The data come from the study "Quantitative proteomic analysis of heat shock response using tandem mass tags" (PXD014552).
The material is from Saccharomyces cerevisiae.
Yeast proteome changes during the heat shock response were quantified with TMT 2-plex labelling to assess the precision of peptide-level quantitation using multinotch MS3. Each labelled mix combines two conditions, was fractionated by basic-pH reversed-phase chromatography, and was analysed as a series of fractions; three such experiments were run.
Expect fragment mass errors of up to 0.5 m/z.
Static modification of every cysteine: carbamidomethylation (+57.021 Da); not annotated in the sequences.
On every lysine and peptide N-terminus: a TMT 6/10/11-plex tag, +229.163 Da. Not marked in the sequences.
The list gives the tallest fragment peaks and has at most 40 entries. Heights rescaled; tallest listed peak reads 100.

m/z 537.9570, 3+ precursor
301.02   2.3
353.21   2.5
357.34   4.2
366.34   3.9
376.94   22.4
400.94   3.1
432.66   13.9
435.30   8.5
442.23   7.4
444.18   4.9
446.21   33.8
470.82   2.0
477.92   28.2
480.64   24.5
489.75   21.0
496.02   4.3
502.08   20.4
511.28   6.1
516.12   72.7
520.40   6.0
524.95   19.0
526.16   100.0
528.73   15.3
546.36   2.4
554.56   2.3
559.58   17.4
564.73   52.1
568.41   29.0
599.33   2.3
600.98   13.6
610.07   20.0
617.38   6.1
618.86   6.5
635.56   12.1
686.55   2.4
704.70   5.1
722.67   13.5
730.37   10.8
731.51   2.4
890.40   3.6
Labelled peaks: y(3) +STK 564.73 | y(4) +A 635.56 | y(5) +S 722.67 | b(3) +HYS 617.38 | b(4) +L 730.37 | b(5) +C 890.40 | b(5)++ 446.21 | b(7)++ +SA 524.95 | b(8)++ +S 568.41 | b(9)++ +T 618.86 | b(6)-H2O++ 480.64 | b(7)-H2O++ 516.12 | b(8)-H2O++ 559.58 | b(9)-H2O++ 610.07 | b(4) isotope 731.51
Top candidate: HYSLCSASTK
Est. probability: 99%
Molecular formula: C64[13C]8H116N16[15N]2O21S | Theoretical neutral mass: 1610.8492 Da | Precursor mass error: -0.0 ppm | Bond coverage: 7 of 9 | Observed mass: 1610.849 Da